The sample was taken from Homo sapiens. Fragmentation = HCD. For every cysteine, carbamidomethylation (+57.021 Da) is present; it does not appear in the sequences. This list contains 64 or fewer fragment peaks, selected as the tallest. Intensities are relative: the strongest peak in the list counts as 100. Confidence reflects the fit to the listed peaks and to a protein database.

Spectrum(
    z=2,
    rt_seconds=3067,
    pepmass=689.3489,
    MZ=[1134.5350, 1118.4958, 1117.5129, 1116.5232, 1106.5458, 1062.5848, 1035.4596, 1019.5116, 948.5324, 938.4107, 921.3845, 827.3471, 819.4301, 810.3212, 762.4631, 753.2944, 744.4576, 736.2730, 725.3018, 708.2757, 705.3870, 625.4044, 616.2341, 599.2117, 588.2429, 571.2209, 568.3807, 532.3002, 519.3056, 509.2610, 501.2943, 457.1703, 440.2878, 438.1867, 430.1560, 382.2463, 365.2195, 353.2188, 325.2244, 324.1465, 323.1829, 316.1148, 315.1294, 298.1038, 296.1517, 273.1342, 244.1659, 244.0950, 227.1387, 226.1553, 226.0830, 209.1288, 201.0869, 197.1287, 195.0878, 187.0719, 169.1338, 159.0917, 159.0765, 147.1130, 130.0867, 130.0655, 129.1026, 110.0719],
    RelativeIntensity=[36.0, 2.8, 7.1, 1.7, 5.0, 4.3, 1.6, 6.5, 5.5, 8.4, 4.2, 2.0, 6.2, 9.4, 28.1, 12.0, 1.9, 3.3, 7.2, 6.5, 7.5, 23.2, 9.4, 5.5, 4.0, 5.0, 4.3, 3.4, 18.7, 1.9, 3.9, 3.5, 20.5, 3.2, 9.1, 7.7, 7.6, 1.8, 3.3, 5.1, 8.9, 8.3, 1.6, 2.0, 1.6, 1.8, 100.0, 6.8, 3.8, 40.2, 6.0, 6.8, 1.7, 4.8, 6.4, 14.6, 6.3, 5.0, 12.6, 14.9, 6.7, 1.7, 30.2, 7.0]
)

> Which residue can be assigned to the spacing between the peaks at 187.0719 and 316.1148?
Gap 129.0429: glutamate (E), residue mass 129.0426.

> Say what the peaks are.
y1 147.1130
y2 244.1659
y4 440.2878
y5 568.3807
y6 625.4044
y7 762.4631
y9 1062.5848
b2 187.0719
b3 316.1148
b4 430.1560
b5 616.2341
b6 753.2944
b7 810.3212
b8 938.4107
b9 1035.4596
b10 1134.5350
y1-H2O 129.1026
y1-NH3 130.0867
y2-H2O 226.1553
y2-NH3 227.1387
y3-H2O 325.2244
b3-H2O 298.1038
b5-NH3 599.2117
b6-NH3 736.2730
b8-NH3 921.3845
b10-H2O 1116.5232
b10-NH3 1117.5129
a2 159.0765
a5 588.2429
a6 725.3018
a10 1106.5458
internal PV-CO 169.1338
internal HG 195.0878
internal PV 197.1287
internal AE 201.0869
internal EN-H2O 226.0830
internal EN 244.0950
internal WH-CO 296.1517
internal AEN 315.1294
internal HGK 323.1829
internal WH 324.1465
internal GKPV 382.2463
internal NWH 438.1867
internal WHGK 509.2610
immonium H 110.0719
immonium W 159.0917

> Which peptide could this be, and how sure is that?
DAENWHGKPVPK
Probability correct: 0.99

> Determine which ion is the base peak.
The annotation at m/z 244.1659 is y2, which stands for the last 2 residues (PK), charge 1+.

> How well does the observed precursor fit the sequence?
m/z calculated: 689.3491. Resulting error: -0.3 ppm.

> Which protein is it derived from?
Transketolase-like protein 2 (TKTL2, Q9H0I9), residues 257 to 268.